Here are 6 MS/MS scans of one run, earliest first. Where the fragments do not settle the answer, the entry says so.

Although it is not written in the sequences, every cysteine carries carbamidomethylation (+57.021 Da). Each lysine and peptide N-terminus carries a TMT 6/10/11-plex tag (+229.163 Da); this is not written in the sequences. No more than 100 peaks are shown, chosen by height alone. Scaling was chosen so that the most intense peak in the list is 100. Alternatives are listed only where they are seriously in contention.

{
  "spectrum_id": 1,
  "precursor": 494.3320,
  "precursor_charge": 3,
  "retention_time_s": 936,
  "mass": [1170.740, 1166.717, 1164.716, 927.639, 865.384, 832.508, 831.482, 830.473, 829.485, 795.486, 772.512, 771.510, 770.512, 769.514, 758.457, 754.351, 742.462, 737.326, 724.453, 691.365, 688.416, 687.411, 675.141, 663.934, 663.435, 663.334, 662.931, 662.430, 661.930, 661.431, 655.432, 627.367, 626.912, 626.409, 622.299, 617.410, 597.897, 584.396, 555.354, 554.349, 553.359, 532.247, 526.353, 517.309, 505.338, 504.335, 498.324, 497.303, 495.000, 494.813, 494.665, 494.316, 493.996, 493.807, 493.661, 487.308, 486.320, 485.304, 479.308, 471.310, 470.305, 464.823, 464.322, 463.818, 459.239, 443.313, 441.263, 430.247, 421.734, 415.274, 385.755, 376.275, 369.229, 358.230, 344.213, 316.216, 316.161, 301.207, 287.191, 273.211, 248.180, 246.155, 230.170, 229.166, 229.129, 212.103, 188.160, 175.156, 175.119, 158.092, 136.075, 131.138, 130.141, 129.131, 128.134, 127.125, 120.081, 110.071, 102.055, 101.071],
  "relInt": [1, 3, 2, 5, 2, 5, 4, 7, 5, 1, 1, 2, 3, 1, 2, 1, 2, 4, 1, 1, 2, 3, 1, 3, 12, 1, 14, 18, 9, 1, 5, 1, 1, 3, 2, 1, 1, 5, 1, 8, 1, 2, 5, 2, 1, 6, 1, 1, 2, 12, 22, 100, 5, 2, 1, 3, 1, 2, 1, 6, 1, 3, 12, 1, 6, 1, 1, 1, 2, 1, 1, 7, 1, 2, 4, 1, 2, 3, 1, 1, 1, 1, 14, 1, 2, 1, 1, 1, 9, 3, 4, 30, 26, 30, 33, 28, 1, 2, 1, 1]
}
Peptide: GGPLPPKK
ID confidence: 55%
Other contenders: none in contention
Interpreted peaks: 128.134 -> tag reporter, 129.131 -> tag reporter, 131.138 -> tag reporter, 127.125 -> tag reporter, 130.141 -> tag reporter, 230.170 -> whole tag, 464.322 -> y4++, 554.349 -> b4+, 376.275 -> y1+, 526.353 -> a4+, 927.639 -> y4+, 344.213 -> b2+, 464.823 -> y4++ iso1, 597.897 -> y7++, 287.191 -> b1+, 441.263 -> b3+, 553.359 -> b7++, 555.354 -> b4+ iso1, 316.216 -> a2+

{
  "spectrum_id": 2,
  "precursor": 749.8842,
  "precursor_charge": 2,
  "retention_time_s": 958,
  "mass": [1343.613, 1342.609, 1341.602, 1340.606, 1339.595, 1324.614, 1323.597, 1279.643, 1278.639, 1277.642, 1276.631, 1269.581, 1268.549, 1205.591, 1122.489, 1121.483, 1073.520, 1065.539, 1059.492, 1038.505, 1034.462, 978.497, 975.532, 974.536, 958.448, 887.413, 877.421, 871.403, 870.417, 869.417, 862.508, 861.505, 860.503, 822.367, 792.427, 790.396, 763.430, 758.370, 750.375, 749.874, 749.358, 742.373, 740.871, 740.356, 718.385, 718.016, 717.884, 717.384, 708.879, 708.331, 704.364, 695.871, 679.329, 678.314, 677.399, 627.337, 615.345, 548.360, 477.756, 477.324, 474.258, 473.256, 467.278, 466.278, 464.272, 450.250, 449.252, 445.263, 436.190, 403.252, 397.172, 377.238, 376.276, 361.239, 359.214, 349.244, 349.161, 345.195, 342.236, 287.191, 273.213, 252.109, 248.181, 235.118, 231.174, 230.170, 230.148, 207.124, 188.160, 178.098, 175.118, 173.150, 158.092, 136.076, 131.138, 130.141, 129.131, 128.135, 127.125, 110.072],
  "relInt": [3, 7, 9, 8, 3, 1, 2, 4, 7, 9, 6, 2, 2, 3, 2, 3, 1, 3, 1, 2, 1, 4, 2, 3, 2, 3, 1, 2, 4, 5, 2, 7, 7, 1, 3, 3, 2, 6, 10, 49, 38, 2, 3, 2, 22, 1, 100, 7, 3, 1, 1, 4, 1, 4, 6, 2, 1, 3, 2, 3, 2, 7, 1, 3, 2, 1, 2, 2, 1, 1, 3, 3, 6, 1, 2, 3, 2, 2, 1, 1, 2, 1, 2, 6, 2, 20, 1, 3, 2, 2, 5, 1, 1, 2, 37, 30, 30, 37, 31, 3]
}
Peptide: GM[+15.9949]SWDEATK
ID confidence: 90%
Other contenders: none in contention
Theoretical neutral mass: 1497.7539 Da | Precursor mass error: -0.1 ppm | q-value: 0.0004 | Protein: Protein strawberry notch homolog 1 (SBNO1, Q5F371)
Interpreted peaks: 717.884 -> precursor-CH4SO++, 128.135 -> tag reporter, 131.138 -> tag reporter, 127.125 -> tag reporter, 129.131 -> tag reporter, 130.141 -> tag reporter, 718.385 -> precursor-CH4SO++ iso1, 230.170 -> whole tag, 677.399 -> y4+, 758.370 -> b5-CH4SO+, 376.276 -> y1+, 978.497 -> y6+, 548.360 -> y3+, 1065.539 -> y7+, 740.871 -> precursor-H2O++, 887.413 -> b6-CH4SO+, 477.324 -> y2+, 792.427 -> y5+, 958.448 -> b7-CH4SO+, 231.174 -> whole tag iso1, 287.191 -> b1+, 822.367 -> b5+, 1059.492 -> b8-CH4SO+
Apparently also in the isolation window: FSYYSQSGSSR/2 at m/z 749.36, with 175.118 -> y1+, 464.272 -> b2+, 627.337 -> b3+, 790.396 -> b4+, 877.421 -> b5+, 1121.483 -> y10+, 1323.597 -> b10+

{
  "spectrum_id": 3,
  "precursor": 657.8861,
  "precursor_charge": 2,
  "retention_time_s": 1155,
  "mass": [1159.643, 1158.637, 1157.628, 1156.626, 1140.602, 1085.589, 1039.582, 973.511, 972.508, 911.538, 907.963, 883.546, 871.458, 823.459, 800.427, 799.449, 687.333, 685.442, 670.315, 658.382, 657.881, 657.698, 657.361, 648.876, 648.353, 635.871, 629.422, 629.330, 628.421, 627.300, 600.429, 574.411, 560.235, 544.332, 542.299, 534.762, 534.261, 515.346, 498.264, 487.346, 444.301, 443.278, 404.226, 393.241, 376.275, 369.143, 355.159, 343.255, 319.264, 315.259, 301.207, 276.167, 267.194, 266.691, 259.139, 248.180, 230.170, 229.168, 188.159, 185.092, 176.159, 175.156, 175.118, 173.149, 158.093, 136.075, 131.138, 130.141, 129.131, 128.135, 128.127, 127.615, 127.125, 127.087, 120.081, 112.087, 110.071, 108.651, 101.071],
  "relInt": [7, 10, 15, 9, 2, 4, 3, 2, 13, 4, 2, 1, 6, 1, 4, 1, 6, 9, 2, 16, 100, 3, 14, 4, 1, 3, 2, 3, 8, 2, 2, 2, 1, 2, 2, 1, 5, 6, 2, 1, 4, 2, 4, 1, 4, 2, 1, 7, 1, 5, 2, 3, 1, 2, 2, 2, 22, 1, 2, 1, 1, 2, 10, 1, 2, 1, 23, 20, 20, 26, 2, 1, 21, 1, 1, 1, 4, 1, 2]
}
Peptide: LTALGPEQTR
ID confidence: 90%
Other contenders: none in contention
Theoretical neutral mass: 1313.7506 Da | Precursor mass error: +5.4 ppm | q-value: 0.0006 | Protein: E3 ubiquitin-protein ligase (UBR2, A0A8V0Z730)
Interpreted peaks: 657.881 -> precursor++, 128.135 -> tag reporter, 131.138 -> tag reporter, 230.170 -> whole tag, 127.125 -> tag reporter, 129.131 -> tag reporter, 130.141 -> tag reporter, 658.382 -> precursor++ iso1, 972.508 -> y9+, 175.118 -> y1+, 685.442 -> b5+, 628.421 -> b4+, 343.255 -> b1+, 871.458 -> y8+, 515.346 -> b3+, 687.333 -> y6+, 315.259 -> a1+, 404.226 -> y3+, 911.538 -> b7+, 648.876 -> precursor-H2O++, 800.427 -> y7+, 444.301 -> b2+, 276.167 -> y2+, 1039.582 -> b8+, 973.511 -> y9+ iso1, 670.315 -> y6-NH3+, 128.127 -> tag reporter, 629.422 -> b4+ iso1, 101.071 -> Imm-Q, 259.139 -> y2-NH3+, 158.093 -> y1-NH3+, 600.429 -> a4+, 355.159 -> internal-PEQ, 487.346 -> a3+, 883.546 -> a7+, 112.087 -> Imm-R-NH3

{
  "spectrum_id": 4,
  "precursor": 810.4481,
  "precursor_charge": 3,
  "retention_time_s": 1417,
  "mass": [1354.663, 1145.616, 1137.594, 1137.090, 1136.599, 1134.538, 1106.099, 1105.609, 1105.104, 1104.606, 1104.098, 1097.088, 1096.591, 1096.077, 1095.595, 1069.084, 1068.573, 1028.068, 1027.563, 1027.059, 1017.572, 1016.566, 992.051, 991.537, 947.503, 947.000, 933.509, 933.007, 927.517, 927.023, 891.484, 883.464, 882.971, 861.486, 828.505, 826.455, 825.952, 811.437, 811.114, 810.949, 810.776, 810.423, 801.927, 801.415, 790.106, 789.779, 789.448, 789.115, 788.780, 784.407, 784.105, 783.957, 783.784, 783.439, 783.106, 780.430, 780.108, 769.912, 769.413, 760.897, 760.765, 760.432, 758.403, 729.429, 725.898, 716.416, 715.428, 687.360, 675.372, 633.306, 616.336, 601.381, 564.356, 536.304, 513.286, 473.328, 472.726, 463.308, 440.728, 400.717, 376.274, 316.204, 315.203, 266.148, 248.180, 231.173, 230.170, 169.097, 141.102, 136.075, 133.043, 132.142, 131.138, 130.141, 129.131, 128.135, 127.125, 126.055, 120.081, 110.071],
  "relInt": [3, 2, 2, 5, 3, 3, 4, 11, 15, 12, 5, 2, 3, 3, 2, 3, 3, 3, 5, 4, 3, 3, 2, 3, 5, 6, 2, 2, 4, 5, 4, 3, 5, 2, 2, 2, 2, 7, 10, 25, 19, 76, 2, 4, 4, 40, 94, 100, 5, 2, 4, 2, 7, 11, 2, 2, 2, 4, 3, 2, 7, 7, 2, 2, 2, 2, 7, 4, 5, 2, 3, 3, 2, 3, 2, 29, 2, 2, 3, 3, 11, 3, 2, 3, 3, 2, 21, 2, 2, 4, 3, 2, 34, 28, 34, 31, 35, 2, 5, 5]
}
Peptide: M[+15.9949]AEMRPPLIETSINQPK
ID confidence: 98%
Other contenders: none in contention
Theoretical neutral mass: 2428.3224 Da | Precursor mass error: +0.0 ppm | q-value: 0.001 | Protein: Erbin (ERBIN, A0A8V0YHK9)
Interpreted peaks: 127.125 -> tag reporter, 131.138 -> tag reporter, 129.131 -> tag reporter, 128.135 -> tag reporter, 473.328 -> y2+, 130.141 -> tag reporter, 230.170 -> whole tag, 376.274 -> y1+, 783.439 -> y12++, 715.428 -> y4+, 927.023 -> y14++, 1027.563 -> y16++ iso1, 1027.059 -> y16++, 801.415 -> b12++, 927.517 -> y14++ iso1, 601.381 -> y3+, 1016.566 -> y7+, 991.537 -> y15++, 1028.068 -> y16++ iso2, 1017.572 -> y7+ iso1, 472.726 -> b6-NH3++, 1145.616 -> y8+, 828.505 -> y5+, 231.173 -> whole tag iso1, 861.486 -> y13++, 132.142 -> tag reporter iso1

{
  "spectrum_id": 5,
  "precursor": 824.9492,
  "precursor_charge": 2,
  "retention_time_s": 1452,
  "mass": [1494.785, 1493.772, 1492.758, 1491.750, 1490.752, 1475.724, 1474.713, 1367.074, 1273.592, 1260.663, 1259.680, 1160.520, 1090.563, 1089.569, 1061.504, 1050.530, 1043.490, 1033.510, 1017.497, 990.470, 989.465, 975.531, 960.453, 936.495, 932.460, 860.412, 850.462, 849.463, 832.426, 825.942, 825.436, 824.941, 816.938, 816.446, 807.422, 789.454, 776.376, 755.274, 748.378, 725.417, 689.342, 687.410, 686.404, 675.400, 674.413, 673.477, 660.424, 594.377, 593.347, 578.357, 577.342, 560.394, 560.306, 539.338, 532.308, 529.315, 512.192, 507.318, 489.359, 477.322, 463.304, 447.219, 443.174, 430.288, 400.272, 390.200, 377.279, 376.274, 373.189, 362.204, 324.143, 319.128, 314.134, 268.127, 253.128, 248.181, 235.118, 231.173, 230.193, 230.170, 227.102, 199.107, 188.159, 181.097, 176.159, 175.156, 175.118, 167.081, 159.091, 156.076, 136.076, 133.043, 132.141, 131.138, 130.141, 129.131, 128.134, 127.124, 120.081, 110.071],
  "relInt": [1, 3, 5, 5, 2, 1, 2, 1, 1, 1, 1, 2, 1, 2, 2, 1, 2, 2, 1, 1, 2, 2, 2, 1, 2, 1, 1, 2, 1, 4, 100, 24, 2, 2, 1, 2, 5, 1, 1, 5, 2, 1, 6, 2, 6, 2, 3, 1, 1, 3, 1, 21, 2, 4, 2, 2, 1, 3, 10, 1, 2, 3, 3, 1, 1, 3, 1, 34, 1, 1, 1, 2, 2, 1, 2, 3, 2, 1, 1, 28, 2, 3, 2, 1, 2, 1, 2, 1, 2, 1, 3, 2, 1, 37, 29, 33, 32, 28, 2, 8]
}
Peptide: CGINWEGNLK
ID confidence: 99%
Other contenders: none in contention
Theoretical neutral mass: 1647.8809 Da | Precursor mass error: +1.8 ppm | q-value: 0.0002 | Protein: Sugar phosphate phosphatase (CCDC170, A0A8V0XT60)
Interpreted peaks: 131.138 -> tag reporter, 376.274 -> y1+, 129.131 -> tag reporter, 128.134 -> tag reporter, 130.141 -> tag reporter, 127.124 -> tag reporter, 230.170 -> whole tag, 824.941 -> precursor++, 489.359 -> y2+, 660.424 -> y4+, 447.219 -> b2+, 390.200 -> b1+, 989.465 -> b6+, 532.308 -> a3+, 159.091 -> Imm-W, 560.306 -> b3+, 816.446 -> precursor-NH3++, 133.043 -> Imm-C(cam), 789.454 -> y5+, 1160.520 -> b8+, 975.531 -> y6+, 1089.569 -> y7+, 990.470 -> b6+ iso1, 1090.563 -> y7+ iso1, 377.279 -> y1+ iso1, 362.204 -> a1+, 832.426 -> a5+, 860.412 -> b5+, 1259.680 -> y9+, 132.141 -> tag reporter iso1, 231.173 -> whole tag iso1, 1273.592 -> b9+

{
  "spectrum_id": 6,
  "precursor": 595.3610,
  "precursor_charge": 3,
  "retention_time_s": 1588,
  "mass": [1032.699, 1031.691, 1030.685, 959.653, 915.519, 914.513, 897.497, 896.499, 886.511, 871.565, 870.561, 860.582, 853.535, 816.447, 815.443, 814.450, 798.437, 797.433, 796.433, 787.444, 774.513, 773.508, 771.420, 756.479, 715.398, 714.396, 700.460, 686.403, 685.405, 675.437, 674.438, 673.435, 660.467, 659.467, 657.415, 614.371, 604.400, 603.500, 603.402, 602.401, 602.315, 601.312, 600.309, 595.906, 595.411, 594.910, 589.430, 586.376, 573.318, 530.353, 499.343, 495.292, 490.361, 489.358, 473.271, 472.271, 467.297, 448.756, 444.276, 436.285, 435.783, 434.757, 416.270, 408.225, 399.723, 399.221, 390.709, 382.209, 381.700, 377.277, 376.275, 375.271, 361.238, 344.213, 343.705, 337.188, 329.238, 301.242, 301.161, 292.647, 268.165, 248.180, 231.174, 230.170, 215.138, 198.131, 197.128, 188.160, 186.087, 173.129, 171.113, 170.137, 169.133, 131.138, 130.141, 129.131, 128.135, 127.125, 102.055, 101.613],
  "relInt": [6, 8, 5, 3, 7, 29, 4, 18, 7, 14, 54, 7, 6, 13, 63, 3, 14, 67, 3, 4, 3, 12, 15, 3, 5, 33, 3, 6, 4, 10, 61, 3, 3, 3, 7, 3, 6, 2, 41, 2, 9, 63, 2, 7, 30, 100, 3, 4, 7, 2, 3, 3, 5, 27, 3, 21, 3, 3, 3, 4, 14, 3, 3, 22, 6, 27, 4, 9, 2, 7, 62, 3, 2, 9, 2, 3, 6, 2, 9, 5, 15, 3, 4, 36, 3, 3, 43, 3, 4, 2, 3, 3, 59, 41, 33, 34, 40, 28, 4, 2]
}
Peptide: NQEITVPVANLK
ID confidence: 99%
Other contenders: none in contention
Theoretical neutral mass: 1783.0609 Da | Precursor mass error: +0.1 ppm | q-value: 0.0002 | Protein: Nucleophosmin/nucleoplasmin 3 (NPM3, A0A8V0ZN24)
Interpreted peaks: 797.433 -> b5-H2O+, 601.312 -> b3+, 815.443 -> b5+, 376.275 -> y1+, 674.438 -> y4+, 169.133 -> internal-VP-CO, 870.561 -> y6+, 197.128 -> internal-VP, 131.138 -> tag reporter, 603.402 -> y3+, 128.135 -> tag reporter, 230.170 -> whole tag, 129.131 -> tag reporter, 714.396 -> b4+, 130.141 -> tag reporter, 914.513 -> b6+, 127.125 -> tag reporter, 489.358 -> y2+, 472.271 -> b2+, 896.499 -> b6-H2O+, 268.165 -> internal-PVA, 435.783 -> y6++, 871.565 -> y6+ iso1, 798.437 -> b5-H2O+ iso1, 816.447 -> b5+ iso1, 773.508 -> y5+, 675.437 -> y4+ iso1, 382.209 -> internal-PVAN, 344.213 -> b1+, 602.315 -> b3+ iso1, 886.511 -> a6+, 915.519 -> b6+ iso1, 377.277 -> y1+ iso1, 573.318 -> a3+, 657.415 -> y4-NH3+, 686.403 -> a4+, 604.400 -> y3+ iso1, 853.535 -> y6-NH3+, 715.398 -> b4+ iso1, 490.361 -> y2+ iso1, 186.087 -> internal-AN, 586.376 -> y3-NH3+, 102.055 -> Imm-E, 897.497 -> b6-H2O+ iso1, 231.174 -> whole tag iso1, 436.285 -> y6++ iso1, 787.444 -> a5+, 495.292 -> internal-PVANL, 774.513 -> y5+ iso1, 756.479 -> y5-NH3+, 444.276 -> a2+, 170.137 -> internal-VP-CO iso1, 215.138 -> internal-IT, 473.271 -> b2+ iso1, 198.131 -> internal-VP iso1, 171.113 -> internal-VA

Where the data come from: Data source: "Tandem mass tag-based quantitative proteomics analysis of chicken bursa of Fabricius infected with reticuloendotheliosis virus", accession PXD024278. The origin of the sample is Gallus gallus. Sample details: strain: specific-pathogen-free chicken; material: bursa of Fabricius; fraction: 5. The peptides result from digestion with trypsin. MS/MS on Q Exactive Plus, fragmentation by HCD.